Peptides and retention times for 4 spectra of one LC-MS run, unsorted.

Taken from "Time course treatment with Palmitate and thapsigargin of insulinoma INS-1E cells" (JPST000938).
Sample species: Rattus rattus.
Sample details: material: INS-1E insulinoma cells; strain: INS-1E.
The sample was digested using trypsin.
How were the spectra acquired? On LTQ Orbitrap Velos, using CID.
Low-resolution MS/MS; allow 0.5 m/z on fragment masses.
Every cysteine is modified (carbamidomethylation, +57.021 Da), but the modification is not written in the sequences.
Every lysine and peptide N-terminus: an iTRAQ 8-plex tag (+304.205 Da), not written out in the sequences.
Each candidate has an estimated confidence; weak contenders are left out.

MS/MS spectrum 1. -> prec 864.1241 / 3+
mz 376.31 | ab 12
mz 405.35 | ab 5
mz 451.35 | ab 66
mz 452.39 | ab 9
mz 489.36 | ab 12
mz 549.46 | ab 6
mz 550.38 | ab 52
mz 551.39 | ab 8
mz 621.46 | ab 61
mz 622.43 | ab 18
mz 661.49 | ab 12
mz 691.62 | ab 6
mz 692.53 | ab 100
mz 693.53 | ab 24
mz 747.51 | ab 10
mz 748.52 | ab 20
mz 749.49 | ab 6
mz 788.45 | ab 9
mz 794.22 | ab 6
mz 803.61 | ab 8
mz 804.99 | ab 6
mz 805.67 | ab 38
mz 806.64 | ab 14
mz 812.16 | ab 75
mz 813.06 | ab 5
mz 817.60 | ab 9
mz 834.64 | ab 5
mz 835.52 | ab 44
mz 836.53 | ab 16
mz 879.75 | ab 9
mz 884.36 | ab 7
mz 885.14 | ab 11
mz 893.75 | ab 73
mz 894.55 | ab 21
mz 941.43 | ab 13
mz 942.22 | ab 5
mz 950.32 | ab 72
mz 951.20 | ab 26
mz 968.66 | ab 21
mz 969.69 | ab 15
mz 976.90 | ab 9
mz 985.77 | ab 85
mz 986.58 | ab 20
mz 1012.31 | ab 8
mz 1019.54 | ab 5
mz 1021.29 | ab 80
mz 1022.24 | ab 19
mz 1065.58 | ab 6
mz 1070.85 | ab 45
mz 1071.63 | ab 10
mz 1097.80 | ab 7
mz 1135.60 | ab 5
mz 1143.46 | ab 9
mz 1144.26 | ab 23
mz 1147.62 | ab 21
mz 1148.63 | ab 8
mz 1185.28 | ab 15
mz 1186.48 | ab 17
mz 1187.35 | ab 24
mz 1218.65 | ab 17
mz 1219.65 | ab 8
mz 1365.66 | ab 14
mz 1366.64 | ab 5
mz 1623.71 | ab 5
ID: ALGDSSPSQAM(+15.99)QEYIAAVK
Est. probability: 99%
Fragment matches:
451.35	y1
550.38	y2
621.46	y3
692.53	y4
805.67	y5
968.66	y6
1097.80	y7
549.46	y7²⁺
376.31	b1
489.36	b2
661.49	b4
748.52	b5
835.52	b6
1019.54	b8
1147.62	b9
1218.65	b10
1365.66	b11
747.51	b12²⁺
812.16	b13²⁺
893.75	b14²⁺
950.32	b15²⁺
985.77	b16²⁺
1021.29	b17²⁺
1070.85	b18²⁺
884.36	b14-H2O²⁺
452.39	y1+i
551.39	y2+i
622.43	y3+i
693.53	y4+i
749.49	b5+i
806.64	y5+i
836.53	b6+i
969.69	y6+i
1148.63	b9+i
1219.65	b10+i
1366.64	b11+i
RT: 61.9 min

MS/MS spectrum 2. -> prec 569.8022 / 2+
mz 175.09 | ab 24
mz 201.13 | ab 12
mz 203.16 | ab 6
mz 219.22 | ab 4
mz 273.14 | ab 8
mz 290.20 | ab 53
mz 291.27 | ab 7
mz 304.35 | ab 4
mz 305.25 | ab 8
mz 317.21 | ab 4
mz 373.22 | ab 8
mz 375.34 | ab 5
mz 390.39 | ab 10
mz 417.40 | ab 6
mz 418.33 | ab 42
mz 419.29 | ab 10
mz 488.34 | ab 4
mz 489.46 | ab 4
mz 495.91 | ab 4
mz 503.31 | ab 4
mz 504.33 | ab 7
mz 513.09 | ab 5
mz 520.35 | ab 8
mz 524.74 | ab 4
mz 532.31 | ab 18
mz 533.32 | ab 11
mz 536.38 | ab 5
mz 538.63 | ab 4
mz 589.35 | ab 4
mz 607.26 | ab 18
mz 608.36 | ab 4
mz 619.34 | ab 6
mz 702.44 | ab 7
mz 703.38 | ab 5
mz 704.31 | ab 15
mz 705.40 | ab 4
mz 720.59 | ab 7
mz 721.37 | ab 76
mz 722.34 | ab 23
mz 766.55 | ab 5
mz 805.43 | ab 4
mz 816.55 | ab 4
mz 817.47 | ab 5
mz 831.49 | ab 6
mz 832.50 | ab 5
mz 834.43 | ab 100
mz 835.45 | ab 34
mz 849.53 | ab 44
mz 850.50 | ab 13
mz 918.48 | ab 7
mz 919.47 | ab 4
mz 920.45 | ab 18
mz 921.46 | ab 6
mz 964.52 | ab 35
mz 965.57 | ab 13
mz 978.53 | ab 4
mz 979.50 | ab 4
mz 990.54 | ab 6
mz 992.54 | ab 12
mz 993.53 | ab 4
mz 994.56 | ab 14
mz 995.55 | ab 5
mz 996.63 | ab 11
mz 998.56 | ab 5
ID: INSTEDR
Est. probability: 99%
Fragment matches:
175.09	y1
290.20	y2
520.35	y4
607.26	y5
721.37	y6
418.33	b1
532.31	b2
619.34	b3
720.59	b4
849.53	b5
964.52	b6
273.14	y2-NH3
503.31	y4-NH3
589.35	y5-H2O
704.31	y6-NH3
702.44	b4-H2O
831.49	b5-H2O
390.39	a1
504.33	a2
608.36	y5+i
705.40	y6-NH3+i
722.34	y6+i
850.50	b5+i
965.57	b6+i
RT: 11.7 min

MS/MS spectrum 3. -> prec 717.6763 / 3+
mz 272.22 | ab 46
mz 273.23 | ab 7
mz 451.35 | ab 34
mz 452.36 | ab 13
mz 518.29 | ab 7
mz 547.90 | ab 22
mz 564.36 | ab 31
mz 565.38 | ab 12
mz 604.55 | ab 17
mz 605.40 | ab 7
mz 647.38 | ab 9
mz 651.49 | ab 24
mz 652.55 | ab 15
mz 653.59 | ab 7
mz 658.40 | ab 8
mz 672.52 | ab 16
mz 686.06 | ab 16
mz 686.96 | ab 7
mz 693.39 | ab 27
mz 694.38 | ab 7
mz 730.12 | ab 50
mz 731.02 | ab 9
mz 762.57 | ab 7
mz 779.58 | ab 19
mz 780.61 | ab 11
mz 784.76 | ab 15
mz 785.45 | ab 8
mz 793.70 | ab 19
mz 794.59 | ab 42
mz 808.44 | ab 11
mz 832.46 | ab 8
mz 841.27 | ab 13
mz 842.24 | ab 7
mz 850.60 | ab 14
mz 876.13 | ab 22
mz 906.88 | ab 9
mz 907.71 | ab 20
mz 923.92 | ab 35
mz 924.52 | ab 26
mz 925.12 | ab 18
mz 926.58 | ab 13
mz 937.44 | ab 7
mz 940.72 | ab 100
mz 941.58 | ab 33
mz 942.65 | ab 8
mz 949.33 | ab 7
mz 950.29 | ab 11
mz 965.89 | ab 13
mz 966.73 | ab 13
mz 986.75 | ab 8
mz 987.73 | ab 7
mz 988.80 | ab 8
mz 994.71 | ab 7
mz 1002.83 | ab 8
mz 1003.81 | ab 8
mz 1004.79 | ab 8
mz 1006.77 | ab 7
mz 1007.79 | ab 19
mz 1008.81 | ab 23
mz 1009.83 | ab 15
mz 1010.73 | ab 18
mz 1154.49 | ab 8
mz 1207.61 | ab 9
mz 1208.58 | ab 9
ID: FSYRENLEDEYEPR
Est. probability: 90%
Fragment matches:
272.22	y2
564.36	y4
693.39	y5
808.44	y6
937.44	y7
647.38	y10²⁺
850.60	y13²⁺
672.52	b8²⁺
730.12	b9²⁺
794.59	b10²⁺
876.13	b11²⁺
940.72	b12²⁺
785.45	b10-H2O²⁺
565.38	y4+i
694.38	y5+i
RT: 56.0 min

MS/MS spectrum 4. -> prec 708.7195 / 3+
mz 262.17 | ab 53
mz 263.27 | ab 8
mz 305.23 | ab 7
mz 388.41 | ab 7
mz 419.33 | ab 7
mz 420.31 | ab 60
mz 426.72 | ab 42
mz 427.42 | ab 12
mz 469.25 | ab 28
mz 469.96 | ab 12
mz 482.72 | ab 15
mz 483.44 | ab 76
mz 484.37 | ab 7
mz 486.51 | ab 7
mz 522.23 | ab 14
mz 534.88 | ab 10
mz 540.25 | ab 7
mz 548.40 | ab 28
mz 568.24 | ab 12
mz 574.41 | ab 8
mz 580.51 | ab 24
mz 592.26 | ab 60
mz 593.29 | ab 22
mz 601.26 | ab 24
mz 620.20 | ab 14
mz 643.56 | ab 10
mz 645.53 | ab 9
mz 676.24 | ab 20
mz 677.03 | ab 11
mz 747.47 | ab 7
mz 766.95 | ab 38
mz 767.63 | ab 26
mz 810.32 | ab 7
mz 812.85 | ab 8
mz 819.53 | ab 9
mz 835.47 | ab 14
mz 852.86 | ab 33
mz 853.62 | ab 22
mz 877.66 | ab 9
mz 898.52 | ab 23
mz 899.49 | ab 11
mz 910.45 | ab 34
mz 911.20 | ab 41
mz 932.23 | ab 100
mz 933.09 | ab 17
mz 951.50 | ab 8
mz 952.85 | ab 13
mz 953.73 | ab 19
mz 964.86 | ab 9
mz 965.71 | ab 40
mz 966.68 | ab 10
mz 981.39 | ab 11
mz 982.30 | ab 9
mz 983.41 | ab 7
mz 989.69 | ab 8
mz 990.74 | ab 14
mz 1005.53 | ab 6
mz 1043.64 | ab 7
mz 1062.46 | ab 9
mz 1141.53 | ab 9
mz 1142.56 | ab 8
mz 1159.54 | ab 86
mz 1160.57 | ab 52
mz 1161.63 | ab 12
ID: DKIPGGLQDSQDSR
Est. probability: 99%
Fragment matches:
262.17	y2
592.26	y5
835.47	y7
1005.53	y9
1062.46	y10
1159.54	y11
580.51	y11²⁺
852.86	y13²⁺
420.31	b1
426.72	b2²⁺
965.71	b3
483.44	b3²⁺
645.53	b7²⁺
766.95	b9²⁺
932.23	b12²⁺
574.41	y5-H2O
1141.53	y11-H2O
593.29	y5+i
966.68	b3+i
1142.56	y11-H2O+i
1160.57	y11+i
RT: 37.9 min